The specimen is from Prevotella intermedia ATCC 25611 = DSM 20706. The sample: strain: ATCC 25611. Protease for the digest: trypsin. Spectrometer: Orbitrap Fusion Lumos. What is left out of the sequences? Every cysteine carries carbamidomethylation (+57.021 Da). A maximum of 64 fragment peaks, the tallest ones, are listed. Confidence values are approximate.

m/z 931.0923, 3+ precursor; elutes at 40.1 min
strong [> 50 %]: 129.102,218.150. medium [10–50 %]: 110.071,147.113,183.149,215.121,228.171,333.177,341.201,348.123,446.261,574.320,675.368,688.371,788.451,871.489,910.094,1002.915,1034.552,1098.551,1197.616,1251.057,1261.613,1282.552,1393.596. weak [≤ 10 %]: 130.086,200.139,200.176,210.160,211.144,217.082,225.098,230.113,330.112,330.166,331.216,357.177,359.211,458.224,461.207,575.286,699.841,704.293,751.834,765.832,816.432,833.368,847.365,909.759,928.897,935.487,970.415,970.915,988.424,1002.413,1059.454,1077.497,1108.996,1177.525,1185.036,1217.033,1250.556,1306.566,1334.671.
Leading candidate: KVMSELQDMDESHYYM[+15.9949]ITQLDAK
Assignment confidence: very strong, 99%
Could also be: none
Mods: oxidation on M16 | Chemical formula: C119H187N29O42S3 | Calculated mass: 2790.2551 Da | Cleavages seen: 18 of 22 | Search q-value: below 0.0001 | Order taken from the database: K1-V2, S4-E5, D8-D10
Fragment assignments: imm. H (110.07), y1-H2O (129.10), y1-NH3 (130.09), y1 (147.11), y2-H2O (200.14), a2 (200.18), b2-H2O (210.16), b2-NH3 (211.14), y4-NH3^2+ (215.12), int SE (217.08), y2 (218.15), int SH (225.10), b2 (228.17), int TQ (230.11), int MSE-H2O (330.11), int SEL (330.17), a3 (331.22), y3 (333.18), b3-H2O (341.20), int MSE (348.12), int LQD (357.18), b3 (359.21), y4 (446.26), int SELQ (458.22), int MSEL (461.21), y5 (574.32), b5 (575.29), y6 (675.37), b6 (688.37), y11^2+ (699.84), b13^2+ (765.83), y7 (788.45), b7 (816.43), b14^2+ (847.37), y8-CH4SO (871.49), parent-CH4SO^3+ (909.76), parent-CH4SO^3+ M+1 (910.09), b15^2+ (928.90), y8 (935.49), y16^2+ (988.42), b16^2+ (1002.41), b16^2+ M+1 (1002.92), y9-CH4SO (1034.55), y9 (1098.55), y18^2+ (1109.00), b10 (1177.53), y20-CH4SO^2+ (1185.04), y10-CH4SO (1197.62), y20^2+ (1217.03), y21-CH4SO^2+ (1250.56), y21-CH4SO^2+ M+1 (1251.06), y10 (1261.61), y21^2+ (1282.55), b11 (1306.57), y11-CH4SO (1334.67), b12 (1393.60)